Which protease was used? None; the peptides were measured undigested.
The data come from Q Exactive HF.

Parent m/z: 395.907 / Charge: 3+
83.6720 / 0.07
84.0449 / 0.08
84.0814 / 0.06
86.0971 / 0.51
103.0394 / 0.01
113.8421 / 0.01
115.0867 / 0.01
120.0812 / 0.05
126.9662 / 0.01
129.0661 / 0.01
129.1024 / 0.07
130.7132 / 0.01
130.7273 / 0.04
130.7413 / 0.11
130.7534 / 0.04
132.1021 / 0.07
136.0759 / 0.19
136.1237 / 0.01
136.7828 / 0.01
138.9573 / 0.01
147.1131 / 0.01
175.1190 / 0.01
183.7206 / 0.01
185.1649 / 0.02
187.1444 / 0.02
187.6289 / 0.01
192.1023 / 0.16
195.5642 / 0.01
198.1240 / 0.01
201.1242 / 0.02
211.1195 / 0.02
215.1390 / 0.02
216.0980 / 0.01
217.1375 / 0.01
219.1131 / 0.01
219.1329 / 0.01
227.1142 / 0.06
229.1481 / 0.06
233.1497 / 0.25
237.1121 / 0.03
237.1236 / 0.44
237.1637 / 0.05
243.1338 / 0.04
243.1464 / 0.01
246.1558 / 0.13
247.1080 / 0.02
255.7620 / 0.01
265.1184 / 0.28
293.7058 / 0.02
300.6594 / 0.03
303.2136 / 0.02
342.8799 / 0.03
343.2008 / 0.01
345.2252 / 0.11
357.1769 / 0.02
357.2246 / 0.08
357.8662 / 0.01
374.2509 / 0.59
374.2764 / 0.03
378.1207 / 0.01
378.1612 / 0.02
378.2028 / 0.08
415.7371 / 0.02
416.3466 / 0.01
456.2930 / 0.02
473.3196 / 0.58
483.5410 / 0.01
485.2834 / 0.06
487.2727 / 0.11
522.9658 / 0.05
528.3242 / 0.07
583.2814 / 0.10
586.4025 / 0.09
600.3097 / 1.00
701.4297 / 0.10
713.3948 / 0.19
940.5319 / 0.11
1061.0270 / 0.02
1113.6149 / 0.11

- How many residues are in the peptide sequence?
  It has 10 residues.

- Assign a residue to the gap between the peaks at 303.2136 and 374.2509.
  Gap of 71.0373 observed, consistent with residue mass 71.0371 for alanine (A).

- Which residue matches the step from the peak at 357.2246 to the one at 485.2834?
  Observed difference: 128.0588. Matching residue: glutamine (Q). Residue mass: 128.0586.

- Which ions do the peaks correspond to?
  147.11 y1 +K, 303.21 y2 +R, 374.25 y3 +A, 187.63 y3 2+, 473.32 y4 +V, 237.16 y4 2+, 586.40 y5 +L, 293.71 y5 2+, 701.43 y6 +D, 357.22 b3 +SRI, 485.28 b4 +Q, 243.15 b4 2+, 600.31 b5 +D, 300.66 b5 2+, 713.39 b6 +L, 129.10 y1-H2O, 456.29 y4-NH3, 227.11 b2-NH3, 583.28 b5-NH3, 357.18 int. IQD, 84.04 imm(Q-NH3), 84.08 imm(K-NH3), 86.10 imm(L/I)

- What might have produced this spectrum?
  SRIQDLVARK
Match confidence: confident, 99%

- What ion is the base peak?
  Peak at m/z 600.3097, assigned b5: the first 5 residues (SRIQD), charge 1+.

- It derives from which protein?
  Pleckstrin homology domain-containing family O member 1 (PLEKHO1, Q53GL0), residues 306 to 315.